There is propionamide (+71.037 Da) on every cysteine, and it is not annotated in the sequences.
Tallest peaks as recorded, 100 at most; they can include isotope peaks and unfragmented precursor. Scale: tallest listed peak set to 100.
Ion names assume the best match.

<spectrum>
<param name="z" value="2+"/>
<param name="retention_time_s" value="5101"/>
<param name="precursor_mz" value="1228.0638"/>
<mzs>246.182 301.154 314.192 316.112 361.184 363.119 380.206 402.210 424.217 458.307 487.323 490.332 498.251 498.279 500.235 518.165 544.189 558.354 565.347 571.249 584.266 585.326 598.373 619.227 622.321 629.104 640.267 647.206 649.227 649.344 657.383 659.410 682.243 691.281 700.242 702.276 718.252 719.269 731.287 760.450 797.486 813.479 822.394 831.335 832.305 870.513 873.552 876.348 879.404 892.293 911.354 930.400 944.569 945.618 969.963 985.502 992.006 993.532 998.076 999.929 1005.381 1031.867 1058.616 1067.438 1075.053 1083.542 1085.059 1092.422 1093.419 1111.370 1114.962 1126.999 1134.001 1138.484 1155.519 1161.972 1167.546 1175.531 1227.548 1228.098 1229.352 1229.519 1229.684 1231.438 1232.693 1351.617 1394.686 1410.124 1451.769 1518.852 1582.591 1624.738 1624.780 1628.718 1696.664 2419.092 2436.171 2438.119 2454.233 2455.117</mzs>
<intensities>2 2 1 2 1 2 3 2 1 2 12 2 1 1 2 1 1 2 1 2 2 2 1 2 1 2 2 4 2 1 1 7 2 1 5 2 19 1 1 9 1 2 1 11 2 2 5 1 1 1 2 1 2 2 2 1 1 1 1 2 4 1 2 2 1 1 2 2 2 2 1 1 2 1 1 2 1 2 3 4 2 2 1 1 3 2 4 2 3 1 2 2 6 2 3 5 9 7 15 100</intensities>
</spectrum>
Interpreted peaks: 246.182 y(2)+, 316.112 internal-DAE, 487.323 y(4)+, 518.165 b(5)+, 558.354 y(5)+, 647.206 b(6)+, 659.410 y(6)+, 700.242 b(7)-H2O+, 718.252 b(7)+, 760.450 y(7)+, 831.335 b(8)+, 873.552 y(8)+, 944.569 y(9)+, 1005.381 b(9)+, 1058.616 y(10)+, 1092.422 b(10)+, 1093.419 b(10)+ iso1, 1582.591 b(14)+, 1624.780 y(14)+, 2455.117 parent+
Assignment: TDDDAEAICSMCNALTTAQIVK (0.99)
Mods: only the fixed ones | Formula: C99H167N27O39S3 | Theoretical neutral mass: 2454.1077 Da | Error: +2.2 ppm | Explained intensity: 54% | Bonds covered: 14 of 21 | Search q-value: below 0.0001 | Protein match: Unconventional myosin-Va (MYO5A, Q9Y4I1) | Position in protein: 1760-1781 | Neutral mass: 2454.113 Da

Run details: The analysed material came from Homo sapiens. Proteins were subjected to digestion with trypsin. Spectrometer: timsTOF Pro.